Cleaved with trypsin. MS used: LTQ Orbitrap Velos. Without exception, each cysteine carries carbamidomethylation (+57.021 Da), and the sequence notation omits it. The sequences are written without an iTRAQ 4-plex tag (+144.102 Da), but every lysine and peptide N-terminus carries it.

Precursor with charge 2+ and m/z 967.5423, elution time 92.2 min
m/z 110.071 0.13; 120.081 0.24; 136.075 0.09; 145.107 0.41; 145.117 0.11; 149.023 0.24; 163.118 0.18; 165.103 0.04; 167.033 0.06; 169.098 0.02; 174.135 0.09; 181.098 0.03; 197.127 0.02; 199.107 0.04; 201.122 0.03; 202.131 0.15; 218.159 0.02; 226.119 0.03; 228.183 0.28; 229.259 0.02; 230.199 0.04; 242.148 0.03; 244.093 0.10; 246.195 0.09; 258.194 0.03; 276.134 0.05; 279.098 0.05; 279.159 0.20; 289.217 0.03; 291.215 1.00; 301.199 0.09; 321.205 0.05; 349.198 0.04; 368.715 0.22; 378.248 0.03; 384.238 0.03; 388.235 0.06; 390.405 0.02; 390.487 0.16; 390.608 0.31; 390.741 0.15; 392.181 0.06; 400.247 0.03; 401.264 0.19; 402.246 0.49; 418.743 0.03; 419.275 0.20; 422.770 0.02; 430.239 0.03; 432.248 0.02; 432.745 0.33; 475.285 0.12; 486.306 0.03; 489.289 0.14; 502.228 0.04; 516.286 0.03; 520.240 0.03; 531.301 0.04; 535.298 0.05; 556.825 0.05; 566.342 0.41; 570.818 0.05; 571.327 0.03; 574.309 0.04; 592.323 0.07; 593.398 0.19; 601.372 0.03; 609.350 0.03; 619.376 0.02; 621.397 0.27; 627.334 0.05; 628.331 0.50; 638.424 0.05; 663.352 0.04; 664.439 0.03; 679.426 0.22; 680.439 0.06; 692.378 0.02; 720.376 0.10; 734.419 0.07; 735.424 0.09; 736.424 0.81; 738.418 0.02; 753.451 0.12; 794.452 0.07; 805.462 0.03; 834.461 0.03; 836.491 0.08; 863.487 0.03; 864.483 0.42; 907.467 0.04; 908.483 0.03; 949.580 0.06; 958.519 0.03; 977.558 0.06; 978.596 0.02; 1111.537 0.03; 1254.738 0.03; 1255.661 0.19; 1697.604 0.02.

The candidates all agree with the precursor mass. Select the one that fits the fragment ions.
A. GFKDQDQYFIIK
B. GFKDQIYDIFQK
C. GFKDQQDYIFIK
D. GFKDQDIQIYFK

B, namely GFKDQIYDIFQK.

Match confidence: 99%
Ions assigned: 291.215 (y1), 736.424 (b4), 628.331 (b8++), 402.246 (y2-NH3), 864.483 (b5), 566.342 (y3), 621.397 (b3), 120.081 (imm F), 679.426 (y4), 419.275 (y2), 401.264 (y2-H2O), 593.398 (a3), 1255.661 (b8), 202.131 (b1), 489.289 (b6++), 244.093 (int. DQ), 136.075 (imm Y), 174.135 (a1), 836.491 (a5), 794.452 (y5), 388.235 (int. KD), 977.558 (b6), 392.181 (int. IYD), 535.298 (int. FKD), 570.818 (b7++), 321.205 (a2), 279.098 (int. YD), 276.134 (int. FQ), 349.198 (b2), 520.240 (int. DQIY), 242.148 (int. QI)